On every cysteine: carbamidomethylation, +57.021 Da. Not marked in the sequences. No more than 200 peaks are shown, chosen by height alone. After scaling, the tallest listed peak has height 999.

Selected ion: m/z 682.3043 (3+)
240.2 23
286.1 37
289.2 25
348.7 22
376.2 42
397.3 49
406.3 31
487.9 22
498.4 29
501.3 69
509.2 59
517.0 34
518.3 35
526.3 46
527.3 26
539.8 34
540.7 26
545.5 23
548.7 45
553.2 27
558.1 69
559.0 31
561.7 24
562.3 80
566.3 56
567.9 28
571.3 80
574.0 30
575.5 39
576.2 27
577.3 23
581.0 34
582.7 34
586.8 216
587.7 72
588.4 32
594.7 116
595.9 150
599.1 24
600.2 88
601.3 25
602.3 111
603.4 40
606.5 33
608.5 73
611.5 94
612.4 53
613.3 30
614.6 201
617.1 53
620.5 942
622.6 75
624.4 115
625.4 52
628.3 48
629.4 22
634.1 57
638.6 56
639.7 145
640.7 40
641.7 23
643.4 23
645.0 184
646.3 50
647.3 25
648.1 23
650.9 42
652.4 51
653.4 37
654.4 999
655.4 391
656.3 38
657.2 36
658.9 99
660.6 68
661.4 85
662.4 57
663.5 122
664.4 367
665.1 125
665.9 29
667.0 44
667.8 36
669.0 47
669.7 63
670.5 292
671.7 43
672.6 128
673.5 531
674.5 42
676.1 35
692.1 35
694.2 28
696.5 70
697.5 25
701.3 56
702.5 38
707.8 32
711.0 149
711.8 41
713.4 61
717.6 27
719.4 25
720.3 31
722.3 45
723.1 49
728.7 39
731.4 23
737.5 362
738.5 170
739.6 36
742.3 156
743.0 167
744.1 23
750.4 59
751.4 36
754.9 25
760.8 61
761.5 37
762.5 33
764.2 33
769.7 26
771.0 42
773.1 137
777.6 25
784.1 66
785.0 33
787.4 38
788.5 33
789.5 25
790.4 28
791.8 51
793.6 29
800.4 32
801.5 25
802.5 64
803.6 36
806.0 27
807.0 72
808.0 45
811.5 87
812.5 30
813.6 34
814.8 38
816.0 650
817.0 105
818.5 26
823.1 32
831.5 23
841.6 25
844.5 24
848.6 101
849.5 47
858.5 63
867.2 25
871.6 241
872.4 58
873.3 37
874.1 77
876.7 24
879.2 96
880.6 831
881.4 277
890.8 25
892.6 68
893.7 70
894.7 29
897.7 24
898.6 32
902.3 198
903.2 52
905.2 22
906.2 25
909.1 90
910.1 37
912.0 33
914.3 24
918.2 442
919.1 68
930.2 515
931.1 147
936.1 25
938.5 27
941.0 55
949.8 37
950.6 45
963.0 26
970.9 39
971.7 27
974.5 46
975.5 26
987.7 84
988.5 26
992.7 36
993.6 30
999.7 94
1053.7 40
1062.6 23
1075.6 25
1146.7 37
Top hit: ADVEM(ox)TCFTYDGIEHIK - high, 99%
Calculated mass: 2043.8918 Da
Explained intensity: 22%
Backbone bonds with an ion: 9 of 16
From protein: S1 motif domain-containing protein (CHLRE_12g490000v5, A0A2K3D261)
Precursor neutral mass: 2043.891 Da
Fragment ions: 526.3 (y(4)); 811.5 (y(7)); 974.5 (y(8)); 1075.6 (y(9)); 742.3 (y(12)^2); 816.0 (y(13)^2); 880.6 (y(14)^2); 930.2 (y(15)^2); 620.5 (y(15)^3); 987.7 (y(16)^2); 658.9 (y(16)^3); 286.1 (b(3)); 562.3 (b(5)); 812.5 (y(7)+i); 975.5 (y(8)+i)

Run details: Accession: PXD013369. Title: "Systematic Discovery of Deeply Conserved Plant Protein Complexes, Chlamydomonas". In terms of species, the sample is from Chlamydomonas reinhardtii. Sample details: run type: fraction series; strain: UTEX 2337 (cell wall-less); material: whole cells; extract: nuclear extract (CelLytic PN kit); method: size exclusion fractionation (BioSep-SEC-s4000), Orbitrap Fusion; fraction: 27. The protease here was trypsin. Low-resolution MS/MS; allow 0.5 m/z on fragment masses.